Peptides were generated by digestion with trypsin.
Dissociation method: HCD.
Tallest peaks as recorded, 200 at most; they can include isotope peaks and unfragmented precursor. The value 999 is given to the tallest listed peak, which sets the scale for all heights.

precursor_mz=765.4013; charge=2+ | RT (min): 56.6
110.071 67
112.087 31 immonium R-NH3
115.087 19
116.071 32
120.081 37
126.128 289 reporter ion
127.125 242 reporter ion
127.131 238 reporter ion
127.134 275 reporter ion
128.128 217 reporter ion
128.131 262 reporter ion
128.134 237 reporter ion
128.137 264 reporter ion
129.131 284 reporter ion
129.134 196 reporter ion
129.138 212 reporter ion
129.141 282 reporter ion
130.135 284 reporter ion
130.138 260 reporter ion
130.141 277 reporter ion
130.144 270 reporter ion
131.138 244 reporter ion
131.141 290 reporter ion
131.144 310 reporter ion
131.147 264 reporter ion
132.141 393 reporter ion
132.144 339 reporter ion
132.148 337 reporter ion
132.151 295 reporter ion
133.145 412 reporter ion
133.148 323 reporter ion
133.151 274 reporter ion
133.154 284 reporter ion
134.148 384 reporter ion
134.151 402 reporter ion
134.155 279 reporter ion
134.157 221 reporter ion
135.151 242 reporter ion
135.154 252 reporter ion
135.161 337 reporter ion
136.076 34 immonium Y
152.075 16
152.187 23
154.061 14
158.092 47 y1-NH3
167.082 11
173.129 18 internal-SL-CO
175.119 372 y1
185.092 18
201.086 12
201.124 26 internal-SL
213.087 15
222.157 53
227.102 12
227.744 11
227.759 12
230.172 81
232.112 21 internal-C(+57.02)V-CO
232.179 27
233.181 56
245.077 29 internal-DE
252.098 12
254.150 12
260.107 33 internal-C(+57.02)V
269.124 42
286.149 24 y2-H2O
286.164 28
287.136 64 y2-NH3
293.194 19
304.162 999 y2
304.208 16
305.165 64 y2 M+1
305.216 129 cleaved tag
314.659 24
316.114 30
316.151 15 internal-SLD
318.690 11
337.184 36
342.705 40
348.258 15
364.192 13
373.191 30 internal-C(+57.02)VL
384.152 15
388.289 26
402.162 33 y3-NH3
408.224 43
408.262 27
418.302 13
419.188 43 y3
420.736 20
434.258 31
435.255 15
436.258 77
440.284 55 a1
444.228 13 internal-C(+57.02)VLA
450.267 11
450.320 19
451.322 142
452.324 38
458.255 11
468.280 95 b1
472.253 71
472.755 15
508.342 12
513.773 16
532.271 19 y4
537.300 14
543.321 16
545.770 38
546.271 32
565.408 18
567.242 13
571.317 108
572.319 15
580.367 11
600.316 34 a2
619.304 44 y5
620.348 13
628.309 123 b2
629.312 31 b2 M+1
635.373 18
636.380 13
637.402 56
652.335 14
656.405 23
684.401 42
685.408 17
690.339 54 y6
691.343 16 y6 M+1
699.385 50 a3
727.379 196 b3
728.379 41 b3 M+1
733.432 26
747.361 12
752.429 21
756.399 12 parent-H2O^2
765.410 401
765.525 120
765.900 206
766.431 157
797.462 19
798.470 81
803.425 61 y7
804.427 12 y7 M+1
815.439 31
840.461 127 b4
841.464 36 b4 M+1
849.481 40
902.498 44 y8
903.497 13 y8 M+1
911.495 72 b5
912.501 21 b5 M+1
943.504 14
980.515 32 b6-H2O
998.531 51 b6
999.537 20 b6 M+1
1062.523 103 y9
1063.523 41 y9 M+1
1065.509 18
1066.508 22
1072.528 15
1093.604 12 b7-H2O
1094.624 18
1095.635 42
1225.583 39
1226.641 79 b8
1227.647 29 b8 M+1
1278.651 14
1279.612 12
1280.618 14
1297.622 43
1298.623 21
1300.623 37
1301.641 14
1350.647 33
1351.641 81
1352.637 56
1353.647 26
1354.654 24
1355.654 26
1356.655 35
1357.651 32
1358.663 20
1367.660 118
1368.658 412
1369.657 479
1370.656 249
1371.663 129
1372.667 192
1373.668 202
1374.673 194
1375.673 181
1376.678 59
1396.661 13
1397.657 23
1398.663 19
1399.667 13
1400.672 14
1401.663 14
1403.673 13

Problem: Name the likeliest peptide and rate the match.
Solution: (+304.21)-YC(+57.02)VLASLDER (99%)
Apparently also in the isolation window: (+304.21)-EHIMQM(+15.99)LQNPDWK(+304.21), charge 3, m/z 765.40; its peaks: y1 451.322, b2 571.317, y2 637.402, b3 684.401, y3 752.429, b4 815.439, y4 849.481, b5 943.504